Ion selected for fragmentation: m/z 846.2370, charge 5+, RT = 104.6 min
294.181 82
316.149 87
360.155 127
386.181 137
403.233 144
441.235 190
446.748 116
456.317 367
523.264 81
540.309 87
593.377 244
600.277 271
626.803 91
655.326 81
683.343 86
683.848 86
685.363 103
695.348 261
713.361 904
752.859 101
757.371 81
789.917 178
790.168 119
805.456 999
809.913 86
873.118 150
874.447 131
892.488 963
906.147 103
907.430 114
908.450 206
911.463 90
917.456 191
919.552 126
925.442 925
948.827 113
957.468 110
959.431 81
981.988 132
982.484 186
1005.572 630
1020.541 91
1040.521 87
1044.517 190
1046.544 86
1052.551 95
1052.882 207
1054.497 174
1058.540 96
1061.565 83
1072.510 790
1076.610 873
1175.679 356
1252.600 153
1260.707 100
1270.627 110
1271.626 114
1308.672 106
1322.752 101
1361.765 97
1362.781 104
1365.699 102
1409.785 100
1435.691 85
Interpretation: FHTVDLPDFPTIEVYTTRPDTLMGASFVALSPDHPLVK
Estimated probability: 90%
Modifications: none | Elemental formula: C195H296N46O57S | Monoisotopic mass: 4226.1398 Da | Precursor error: +2.1 ppm | Matched intensity: 75% | Cleavages seen: 16 of 37 | Measured neutral mass: 4226.149 Da
What each peak is:
294.181 82 ?
316.149 87 int TVD
360.155 127 int PDF
386.181 137 b3
403.233 144 y7++
441.235 190 int PTIE
446.748 116 y8++
456.317 367 y4
523.264 81 ?
540.309 87 ?
593.377 244 y5
600.277 271 b5
626.803 91 b11-H2O++
655.326 81 ?
683.343 86 b12-H2O++
683.848 86 b12-H2O++ isotope
685.363 103 a6
695.348 261 b6-H2O
713.361 904 b6
752.859 101 ?
757.371 81 ?
789.917 178 ?
790.168 119 ?
805.456 999 y7
809.913 86 ?
873.118 150 ?
874.447 131 ?
892.488 963 y8
906.147 103 ?
907.430 114 b8-H2O
908.450 206 ?
911.463 90 ?
917.456 191 ?
919.552 126 ?
925.442 925 b8
948.827 113 y26+++
957.468 110 ?
959.431 81 ?
981.988 132 ?
982.484 186 ?
1005.572 630 y9
1020.541 91 ?
1040.521 87 ?
1044.517 190 a9
1046.544 86 ?
1052.551 95 y29+++
1052.882 207 y29+++ isotope
1054.497 174 b9-H2O
1058.540 96 ?
1061.565 83 ?
1072.510 790 b9
1076.610 873 y10
1175.679 356 y11
1252.600 153 b11-H2O
1260.707 100 ?
1270.627 110 ?
1271.626 114 b22-NH3++
1308.672 106 y24++
1322.752 101 y12
1361.765 97 ?
1362.781 104 ?
1365.699 102 ?
1409.785 100 y13
1435.691 85 ?

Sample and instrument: Species: Paracoccus denitrificans SD1. The study asks which enzymes let Paracoccus denitrificans grow on the PET monomer ethylene glycol. Label-free whole-cell proteomics compared cells grown on ethylene glycol with cells grown on glyoxylate, and also profiled laboratory-evolved strains grown on ethylene glycol. Cell pellets lysed in detergent with heat and sonication, reduced (TCEP), alkylated (iodoacetamide), SP3 cleanup and tryptic digest, C18 desalting; nanoLC C18 reversed-phase, Orbitrap, data-independent acquisition. Sample conditions: material: cells. The enzyme used for digestion was trypsin. The mass spectrometer used was Orbitrap Exploris 480, with HCD as the fragmentation method.